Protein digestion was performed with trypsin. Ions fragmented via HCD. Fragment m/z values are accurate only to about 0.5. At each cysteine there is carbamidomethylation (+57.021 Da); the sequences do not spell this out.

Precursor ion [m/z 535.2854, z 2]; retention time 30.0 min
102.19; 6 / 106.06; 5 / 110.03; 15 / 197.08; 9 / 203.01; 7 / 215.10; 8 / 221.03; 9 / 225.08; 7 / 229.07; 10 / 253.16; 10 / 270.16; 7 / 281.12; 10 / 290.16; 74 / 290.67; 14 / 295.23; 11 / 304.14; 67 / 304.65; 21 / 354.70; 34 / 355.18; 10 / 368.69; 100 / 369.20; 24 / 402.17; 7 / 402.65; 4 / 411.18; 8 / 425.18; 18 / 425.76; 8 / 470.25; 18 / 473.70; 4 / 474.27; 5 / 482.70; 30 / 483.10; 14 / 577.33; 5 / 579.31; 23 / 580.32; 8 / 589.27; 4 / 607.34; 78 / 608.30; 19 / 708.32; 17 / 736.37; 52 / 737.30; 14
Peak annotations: y1 at 106.06, y2 at 221.03, b2 at 270.16, b4 at 470.25, b5 at 607.34, b5(2+) at 304.14, b6 at 736.37, b6(2+) at 368.69, b7(2+) at 425.18, b8(2+) at 482.70, y2-H2O at 203.01, b2-NH3 at 253.16, b5-H2O at 589.27, a3 at 355.18, a5 at 579.31, imm(H) at 110.03, b5 13C at 608.30, b6 13C at 737.30
Sequences that fit:
- IRISHELDS (confidence 0.99)
Molecular formula: C45H76N14O16
Theoretical neutral mass: 1068.5564 Da
Precursor mass error: -0.1 ppm
Matched intensity: 61%
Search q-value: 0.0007
Order not fixed by the main ion series: I1-R2, I3-S4